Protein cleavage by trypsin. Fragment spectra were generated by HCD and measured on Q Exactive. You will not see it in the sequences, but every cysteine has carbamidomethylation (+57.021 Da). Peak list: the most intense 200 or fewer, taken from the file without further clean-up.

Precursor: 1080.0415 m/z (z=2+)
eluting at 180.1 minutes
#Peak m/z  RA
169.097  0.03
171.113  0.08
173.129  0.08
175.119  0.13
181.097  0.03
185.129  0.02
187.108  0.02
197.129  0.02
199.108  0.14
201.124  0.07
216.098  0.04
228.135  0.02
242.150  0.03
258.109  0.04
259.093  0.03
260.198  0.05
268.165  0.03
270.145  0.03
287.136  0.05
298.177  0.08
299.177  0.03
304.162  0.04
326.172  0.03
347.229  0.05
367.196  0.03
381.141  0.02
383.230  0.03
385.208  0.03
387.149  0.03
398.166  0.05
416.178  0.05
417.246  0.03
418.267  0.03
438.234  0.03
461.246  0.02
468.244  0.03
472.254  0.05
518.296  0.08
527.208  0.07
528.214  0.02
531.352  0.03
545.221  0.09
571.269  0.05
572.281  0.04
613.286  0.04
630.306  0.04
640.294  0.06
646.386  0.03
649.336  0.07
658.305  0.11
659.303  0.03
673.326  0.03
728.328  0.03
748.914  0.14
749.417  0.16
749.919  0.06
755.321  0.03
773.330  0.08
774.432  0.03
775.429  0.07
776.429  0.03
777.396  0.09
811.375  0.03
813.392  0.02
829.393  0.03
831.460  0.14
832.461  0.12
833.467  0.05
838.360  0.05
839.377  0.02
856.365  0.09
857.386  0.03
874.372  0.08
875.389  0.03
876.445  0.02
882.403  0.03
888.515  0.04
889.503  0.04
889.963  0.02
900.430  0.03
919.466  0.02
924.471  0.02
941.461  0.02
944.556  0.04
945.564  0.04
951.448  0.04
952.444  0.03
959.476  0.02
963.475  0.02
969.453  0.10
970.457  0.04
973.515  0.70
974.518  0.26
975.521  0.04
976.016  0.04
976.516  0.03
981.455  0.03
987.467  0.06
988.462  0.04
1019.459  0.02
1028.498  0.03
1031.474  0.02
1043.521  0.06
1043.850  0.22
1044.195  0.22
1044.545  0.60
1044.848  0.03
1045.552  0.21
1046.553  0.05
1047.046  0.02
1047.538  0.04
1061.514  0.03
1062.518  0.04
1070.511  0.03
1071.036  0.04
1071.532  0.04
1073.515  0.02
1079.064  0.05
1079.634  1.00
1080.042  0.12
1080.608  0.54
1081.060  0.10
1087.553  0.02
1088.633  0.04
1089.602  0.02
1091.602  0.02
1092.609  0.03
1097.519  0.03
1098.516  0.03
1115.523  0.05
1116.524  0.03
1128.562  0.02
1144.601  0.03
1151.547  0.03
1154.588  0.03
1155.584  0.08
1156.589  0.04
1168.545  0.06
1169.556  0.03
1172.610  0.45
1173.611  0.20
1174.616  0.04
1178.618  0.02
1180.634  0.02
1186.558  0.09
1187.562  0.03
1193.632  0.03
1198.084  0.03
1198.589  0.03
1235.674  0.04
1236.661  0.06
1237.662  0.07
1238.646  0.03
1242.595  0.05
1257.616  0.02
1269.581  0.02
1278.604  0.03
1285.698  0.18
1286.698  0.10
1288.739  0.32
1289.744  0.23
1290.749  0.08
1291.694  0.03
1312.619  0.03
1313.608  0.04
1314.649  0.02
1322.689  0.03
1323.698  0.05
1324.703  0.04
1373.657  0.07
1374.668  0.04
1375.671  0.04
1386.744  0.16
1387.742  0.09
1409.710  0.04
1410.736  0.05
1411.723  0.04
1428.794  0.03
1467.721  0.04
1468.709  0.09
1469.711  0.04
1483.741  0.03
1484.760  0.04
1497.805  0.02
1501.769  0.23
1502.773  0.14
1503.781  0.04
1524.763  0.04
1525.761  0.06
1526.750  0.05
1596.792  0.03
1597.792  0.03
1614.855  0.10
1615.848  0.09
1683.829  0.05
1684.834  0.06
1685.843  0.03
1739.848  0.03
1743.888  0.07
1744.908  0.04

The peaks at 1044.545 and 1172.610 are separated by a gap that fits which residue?
The gap amounts to 128.065; the matching residue is glutamine (Q) at residue mass 128.059.

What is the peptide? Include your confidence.
SAGAEELDTLQAPVQMTLER
Assignment confidence: confident, 99%

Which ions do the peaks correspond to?
169.10: int AP
175.12: y1
197.13: int PV
216.10: b3
228.14: int VQ
242.15: int LQ
258.11: int GAE
259.09: int EE
268.17: int APV
287.14: b4
304.16: y2
387.15: int GAEE
398.17: b5-H2O
416.18: b5
417.25: y3
518.30: y4
527.21: b6-H2O
528.21: b6-H2O+i
545.22: b6
630.31: a7
640.29: b7-H2O
649.34: y5
658.31: b7
659.30: b7+i
755.32: b8-H2O
773.33: b8
777.40: y6
856.37: b9-H2O
959.48: a10
969.45: b10-H2O
970.46: b10-H2O+i
973.52: y8
974.52: y8+i
975.52: y8+2i
987.47: b10
988.46: b10+i
1044.55: y9
1045.55: y9+i
1046.55: y9+2i
1071.04: p-H2O²⁺
1071.53: p-H2O²⁺+i
1080.04: p²⁺
1097.52: b11-H2O
1098.52: b11-H2O+i
1115.52: b11
1116.52: b11+i
1155.58: y10-NH3
1156.59: y10-NH3+i
1168.55: b12-H2O
1169.56: b12-H2O+i
1172.61: y10
1173.61: y10+i
1174.62: y10+2i
1186.56: b12
1187.56: b12+i
1285.70: y11
1286.70: y11+i
1386.74: y12
1387.74: y12+i
1501.77: y13
1502.77: y13+i
1503.78: y13+2i
1614.86: y14
1615.85: y14+i
1743.89: y15

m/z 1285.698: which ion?
m/z 1285.698 is assigned as y11, that is, the last 11 residues (LQAPVQMTLER), charge 1+.

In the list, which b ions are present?
b3, b4, b5, b6, b7, b8, b10, b11 and b12.

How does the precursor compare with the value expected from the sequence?
The mass error is +5.0 ppm, as the calculated m/z is 1080.0361.

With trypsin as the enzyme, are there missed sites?
None.